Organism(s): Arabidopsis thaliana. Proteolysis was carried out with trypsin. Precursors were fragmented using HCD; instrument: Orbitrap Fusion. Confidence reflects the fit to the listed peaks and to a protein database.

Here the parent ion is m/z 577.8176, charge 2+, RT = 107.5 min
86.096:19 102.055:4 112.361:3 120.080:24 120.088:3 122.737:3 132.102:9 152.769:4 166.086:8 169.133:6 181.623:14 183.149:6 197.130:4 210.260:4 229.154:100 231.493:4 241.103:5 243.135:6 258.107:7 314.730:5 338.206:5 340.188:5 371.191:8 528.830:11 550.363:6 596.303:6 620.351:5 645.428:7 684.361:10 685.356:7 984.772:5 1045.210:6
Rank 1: QELLEAIEPL, probability 99%
PTMs: none
Elemental formula: C52H87N11O18
Calculated monoisotopic mass: 1153.6231 Da
Intensity explained: 53%
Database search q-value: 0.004
Measured neutral mass: 1153.621 Da
Peptide ends: one end was not made by the enzyme
Peak annotations: 86.10 = immonium L/I | 102.06 = immonium E | 132.10 = y1 | 229.15 = y2 | 243.14 = int EL | 258.11 = b2 | 340.19 = y3-H2O | 371.19 = b3 | 684.36 = b6